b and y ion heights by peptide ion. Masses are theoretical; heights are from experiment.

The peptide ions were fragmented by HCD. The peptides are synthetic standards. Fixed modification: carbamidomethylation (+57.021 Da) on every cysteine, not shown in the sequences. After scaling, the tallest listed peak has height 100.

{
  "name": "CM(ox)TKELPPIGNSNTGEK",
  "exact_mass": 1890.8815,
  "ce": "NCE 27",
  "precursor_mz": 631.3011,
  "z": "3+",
  "peakList": {"147.11": [3, "y1"],"308.07": [4, "b2"],"390.17": [6, "b6^2"],"438.70": [31, "b7^2"],"487.23": [36, "b8^2"],"508.75": [8, "y10^2"],"543.77": [9, "b9^2"],"548.27": [3, "y5"],"557.28": [100, "y11^2"],"572.28": [1, "b10^2"],"635.30": [5, "y6"],"666.26": [4, "b5"],"749.34": [10, "y7"],"779.34": [36, "b6"],"792.92": [3, "y15^2"],"806.36": [59, "y8"],"876.40": [5, "b7"],"919.45": [17, "y9"],"1016.50": [51, "y10"],"1113.55": [7, "y11"]}
}

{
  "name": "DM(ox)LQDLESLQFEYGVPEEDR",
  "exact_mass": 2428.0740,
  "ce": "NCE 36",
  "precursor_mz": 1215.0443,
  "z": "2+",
  "peakList": {"175.12": [29, "y1"],"263.07": [42, "b2"],"290.15": [17, "y2"],"376.15": [23, "b3"],"419.19": [10, "y3"],"504.21": [10, "b4"],"619.24": [10, "b5"],"645.28": [100, "y5"],"744.35": [5, "y6"],"801.37": [24, "y7"],"964.44": [18, "y8"],"1093.48": [12, "y9"],"1240.55": [22, "y10"],"1368.61": [14, "y11"],"1481.69": [5, "y12"],"1568.72": [11, "y13"],"1697.77": [10, "y14"]}
}

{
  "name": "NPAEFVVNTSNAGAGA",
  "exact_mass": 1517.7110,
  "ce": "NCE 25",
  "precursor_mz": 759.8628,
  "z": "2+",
  "peakList": {"147.08": [44, "y2"],"212.10": [27, "b2"],"218.11": [21, "y3"],"275.14": [36, "y4"],"283.14": [22, "b3"],"346.17": [27, "y5"],"412.18": [51, "b4"],"460.22": [11, "y6"],"547.25": [11, "y7"],"559.25": [36, "b5"],"648.29": [11, "y8"],"658.32": [100, "b6"],"757.39": [66, "b7"],"762.34": [9, "y9"],"861.41": [9, "y10"],"871.43": [12, "b8"],"972.48": [21, "b9"],"1059.51": [9, "b10"],"1244.59": [19, "b12"],"1301.61": [10, "b13"]}
}

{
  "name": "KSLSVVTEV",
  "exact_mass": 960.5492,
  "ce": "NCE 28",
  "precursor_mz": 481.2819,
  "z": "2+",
  "peakList": {"118.09": [94, "y1"],"247.13": [31, "y2"],"307.70": [6, "b6^2"],"329.22": [7, "b3"],"348.18": [29, "y3"],"358.22": [11, "b7^2"],"416.25": [6, "b4"],"515.32": [75, "b5"],"614.39": [100, "b6"],"715.43": [73, "b7"],"746.43": [6, "y7"],"844.48": [100, "b8"]}
}

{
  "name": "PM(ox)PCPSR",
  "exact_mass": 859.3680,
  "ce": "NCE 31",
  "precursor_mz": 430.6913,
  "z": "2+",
  "peakList": {"175.12": [5, "y1"],"245.10": [32, "b2"],"308.65": [11, "y5^2"],"359.20": [8, "y3"],"382.16": [4, "y6^2"],"519.23": [3, "y4"],"616.29": [100, "y5"],"763.32": [5, "y6"]}
}